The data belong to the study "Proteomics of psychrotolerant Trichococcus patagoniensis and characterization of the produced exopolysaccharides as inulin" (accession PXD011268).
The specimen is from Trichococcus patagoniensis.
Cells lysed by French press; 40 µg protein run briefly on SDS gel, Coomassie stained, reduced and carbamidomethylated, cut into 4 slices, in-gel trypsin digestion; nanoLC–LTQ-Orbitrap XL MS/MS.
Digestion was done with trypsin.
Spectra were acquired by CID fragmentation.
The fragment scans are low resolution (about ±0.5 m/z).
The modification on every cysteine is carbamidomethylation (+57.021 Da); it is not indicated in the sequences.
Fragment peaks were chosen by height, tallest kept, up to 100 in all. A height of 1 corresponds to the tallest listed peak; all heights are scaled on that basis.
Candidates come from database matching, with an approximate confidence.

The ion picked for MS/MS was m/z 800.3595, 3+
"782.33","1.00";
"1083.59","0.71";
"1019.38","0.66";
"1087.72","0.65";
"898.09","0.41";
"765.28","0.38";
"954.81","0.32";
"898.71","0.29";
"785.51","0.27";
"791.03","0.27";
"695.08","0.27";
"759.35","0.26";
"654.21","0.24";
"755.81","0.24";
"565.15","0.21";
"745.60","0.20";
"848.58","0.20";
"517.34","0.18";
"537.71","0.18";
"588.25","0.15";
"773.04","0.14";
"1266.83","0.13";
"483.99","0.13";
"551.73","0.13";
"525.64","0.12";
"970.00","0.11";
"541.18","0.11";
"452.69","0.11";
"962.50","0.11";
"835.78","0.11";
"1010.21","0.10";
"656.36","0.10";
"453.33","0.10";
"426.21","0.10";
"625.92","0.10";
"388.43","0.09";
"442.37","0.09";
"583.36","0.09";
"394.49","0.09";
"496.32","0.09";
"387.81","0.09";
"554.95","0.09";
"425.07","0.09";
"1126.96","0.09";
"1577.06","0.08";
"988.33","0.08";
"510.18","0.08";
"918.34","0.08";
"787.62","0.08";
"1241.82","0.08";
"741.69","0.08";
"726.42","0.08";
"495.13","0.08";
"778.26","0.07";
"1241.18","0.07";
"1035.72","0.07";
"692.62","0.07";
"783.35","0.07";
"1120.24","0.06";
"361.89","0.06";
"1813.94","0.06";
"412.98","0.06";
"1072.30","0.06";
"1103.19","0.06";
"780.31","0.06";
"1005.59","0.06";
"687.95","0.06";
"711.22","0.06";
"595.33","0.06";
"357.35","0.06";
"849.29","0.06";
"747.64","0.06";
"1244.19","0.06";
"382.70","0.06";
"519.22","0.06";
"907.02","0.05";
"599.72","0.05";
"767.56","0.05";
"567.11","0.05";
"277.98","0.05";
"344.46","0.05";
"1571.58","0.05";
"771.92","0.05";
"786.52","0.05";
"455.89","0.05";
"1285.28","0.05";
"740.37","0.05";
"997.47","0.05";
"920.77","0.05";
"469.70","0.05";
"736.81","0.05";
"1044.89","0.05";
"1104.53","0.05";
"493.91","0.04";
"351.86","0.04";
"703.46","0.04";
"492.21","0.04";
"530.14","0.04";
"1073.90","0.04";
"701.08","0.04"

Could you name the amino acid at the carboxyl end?
Serine (S).

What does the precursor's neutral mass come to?
2398.057 Da, where the mass equals 3 times (m/z − 1.00728).

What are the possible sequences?
SHHVCASCGHYDGEVVIEKQS
ID confidence: 99%
Also possible: -

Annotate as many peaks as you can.
541.18 is y14^3+ | 703.46 is y6 | 785.51 is y7-NH3 | 786.52 is y7-NH3 iso1 | 898.09 is b16^2+ | 954.81 is b17^2+ | 970.00 is y17^2+ | 988.33 is y9 | 1019.38 is y18^2+ or b18^2+ | 1083.59 is b19^2+ | 1087.72 is y19^2+ | 1266.83 is y11

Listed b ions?
b16, b17 and b19.